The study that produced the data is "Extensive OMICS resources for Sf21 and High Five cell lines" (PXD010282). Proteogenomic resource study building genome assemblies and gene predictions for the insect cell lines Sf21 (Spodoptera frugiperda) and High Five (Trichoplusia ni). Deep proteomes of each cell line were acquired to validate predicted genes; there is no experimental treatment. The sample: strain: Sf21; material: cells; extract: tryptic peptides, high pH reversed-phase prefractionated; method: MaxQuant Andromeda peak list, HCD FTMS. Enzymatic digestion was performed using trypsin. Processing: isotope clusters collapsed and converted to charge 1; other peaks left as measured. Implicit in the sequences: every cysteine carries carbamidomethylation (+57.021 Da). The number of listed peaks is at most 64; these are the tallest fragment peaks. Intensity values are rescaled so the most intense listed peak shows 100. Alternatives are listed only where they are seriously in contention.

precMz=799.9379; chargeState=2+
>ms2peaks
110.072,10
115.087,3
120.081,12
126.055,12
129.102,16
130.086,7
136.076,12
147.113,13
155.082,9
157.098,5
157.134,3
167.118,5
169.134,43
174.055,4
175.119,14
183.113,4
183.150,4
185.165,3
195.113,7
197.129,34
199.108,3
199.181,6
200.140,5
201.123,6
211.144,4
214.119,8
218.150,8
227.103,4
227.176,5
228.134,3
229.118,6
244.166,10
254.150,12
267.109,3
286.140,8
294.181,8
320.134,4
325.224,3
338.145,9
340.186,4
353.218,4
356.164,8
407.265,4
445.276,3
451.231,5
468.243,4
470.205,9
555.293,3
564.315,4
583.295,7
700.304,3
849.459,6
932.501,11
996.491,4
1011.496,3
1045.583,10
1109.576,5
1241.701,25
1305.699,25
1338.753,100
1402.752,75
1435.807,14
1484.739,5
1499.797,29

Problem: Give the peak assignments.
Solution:
175.119  y1 +R
849.459  y7
996.491  y8 +M[+15.9949]
1109.576  y9 +I
555.293  y9^2
1305.699  y11 +PV
1402.752  y12 +P
1499.797  y13 +P
197.129  b2 +VP
294.181  b3 +P
932.501  y8-64
1045.583  y9-64
1241.701  y11-64
1338.753  y12-64
1435.807  y13-64
169.134  a2
407.265  internal-PPVI
120.081  Imm-F

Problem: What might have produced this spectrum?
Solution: VPPPVIM[+15.9949]VQNVSFR, near certain

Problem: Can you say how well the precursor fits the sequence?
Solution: Calculated m/z 799.9398 implies an error of -2.4 ppm.

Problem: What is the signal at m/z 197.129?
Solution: The peak at m/z 197.129 is the ion b2, which here means the first 2 residues (VP), charge 1+.